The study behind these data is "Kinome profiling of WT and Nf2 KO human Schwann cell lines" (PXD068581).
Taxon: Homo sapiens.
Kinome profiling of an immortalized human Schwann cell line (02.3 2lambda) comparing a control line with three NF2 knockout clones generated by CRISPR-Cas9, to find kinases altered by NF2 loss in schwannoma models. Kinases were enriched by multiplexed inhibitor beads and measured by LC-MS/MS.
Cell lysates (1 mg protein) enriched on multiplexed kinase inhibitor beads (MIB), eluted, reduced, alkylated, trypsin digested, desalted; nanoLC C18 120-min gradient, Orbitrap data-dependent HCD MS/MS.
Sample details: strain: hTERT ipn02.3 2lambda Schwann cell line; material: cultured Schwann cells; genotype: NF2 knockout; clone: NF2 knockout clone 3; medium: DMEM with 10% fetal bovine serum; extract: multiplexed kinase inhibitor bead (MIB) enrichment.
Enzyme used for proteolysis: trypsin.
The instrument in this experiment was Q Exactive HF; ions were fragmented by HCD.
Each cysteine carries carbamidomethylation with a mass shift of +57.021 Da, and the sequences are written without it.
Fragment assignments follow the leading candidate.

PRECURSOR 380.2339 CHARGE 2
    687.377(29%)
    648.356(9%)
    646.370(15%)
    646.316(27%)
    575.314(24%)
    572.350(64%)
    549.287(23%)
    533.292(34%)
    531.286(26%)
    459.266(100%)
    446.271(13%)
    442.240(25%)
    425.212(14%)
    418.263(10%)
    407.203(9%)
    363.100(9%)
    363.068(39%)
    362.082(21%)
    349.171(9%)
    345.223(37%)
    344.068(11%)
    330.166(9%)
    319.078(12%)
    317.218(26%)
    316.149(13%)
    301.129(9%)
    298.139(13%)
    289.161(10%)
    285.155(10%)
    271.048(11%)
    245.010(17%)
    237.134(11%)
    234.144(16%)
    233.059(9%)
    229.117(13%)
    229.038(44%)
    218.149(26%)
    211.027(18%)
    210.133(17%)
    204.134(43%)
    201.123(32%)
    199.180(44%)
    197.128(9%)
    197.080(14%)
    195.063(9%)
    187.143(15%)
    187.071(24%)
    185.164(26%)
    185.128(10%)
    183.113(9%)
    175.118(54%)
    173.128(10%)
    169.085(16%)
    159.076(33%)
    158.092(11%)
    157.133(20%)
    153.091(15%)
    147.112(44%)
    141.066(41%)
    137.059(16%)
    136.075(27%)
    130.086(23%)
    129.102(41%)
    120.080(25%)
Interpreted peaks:
ion	m/z
y1-18	129.102
y1-17	130.086
y1	147.112
a2	199.180
y2-17	201.123
y2	218.149
y3	317.218
y4	418.263
y5	533.292
y6	646.370
Matches:
* LIDTVAK (0.98)
Formula: C34H62N8O11; Calculated mass: 758.4538 Da; Precursor error: -0.7 ppm; Share of listed intensity explained: 20%; Bonds covered: 6 of 6; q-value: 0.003; Taxon: Homo sapiens